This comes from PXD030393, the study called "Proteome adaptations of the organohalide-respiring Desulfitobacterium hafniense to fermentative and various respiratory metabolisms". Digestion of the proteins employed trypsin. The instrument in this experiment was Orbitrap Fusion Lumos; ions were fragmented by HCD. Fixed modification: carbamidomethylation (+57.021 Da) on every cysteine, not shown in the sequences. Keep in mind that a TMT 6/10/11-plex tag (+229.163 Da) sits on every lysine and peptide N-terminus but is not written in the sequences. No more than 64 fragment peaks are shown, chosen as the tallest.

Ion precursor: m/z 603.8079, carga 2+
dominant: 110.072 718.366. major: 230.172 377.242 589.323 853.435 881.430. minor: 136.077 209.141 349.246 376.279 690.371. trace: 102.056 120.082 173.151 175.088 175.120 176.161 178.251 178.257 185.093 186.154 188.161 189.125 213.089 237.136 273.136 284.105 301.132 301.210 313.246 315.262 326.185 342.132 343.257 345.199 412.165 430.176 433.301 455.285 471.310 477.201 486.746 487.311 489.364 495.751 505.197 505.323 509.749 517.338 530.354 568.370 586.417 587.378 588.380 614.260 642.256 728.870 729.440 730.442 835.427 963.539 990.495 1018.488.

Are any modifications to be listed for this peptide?
Nope.

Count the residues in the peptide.
8 amino acid residues.

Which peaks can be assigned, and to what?
102.056: imm(E); 110.072: imm(H); 120.082: imm(F); 136.077: imm(Y); 185.093: PD-CO internal; 189.125: y_2; 209.141: HV-CO internal; 213.089: PD internal; 230.172: whole tag; 237.136: HV internal; 273.136: YH-CO internal; 301.132: YH internal; 326.185: y_3; 342.132: PDE internal; 349.246: a_1; 377.242: b_1; 412.165: EYH-H2O internal; 430.176: EYH internal; 505.197: PDEY internal; 509.749: b_6^2; 589.323: b_3; 642.256: PDEYH internal; 690.371: a_4; 718.366: b_4; 853.435: a_5; 881.430: b_5; 990.495: a_6; 1018.488: b_6

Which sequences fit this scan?
FPDEYHVA (0.90)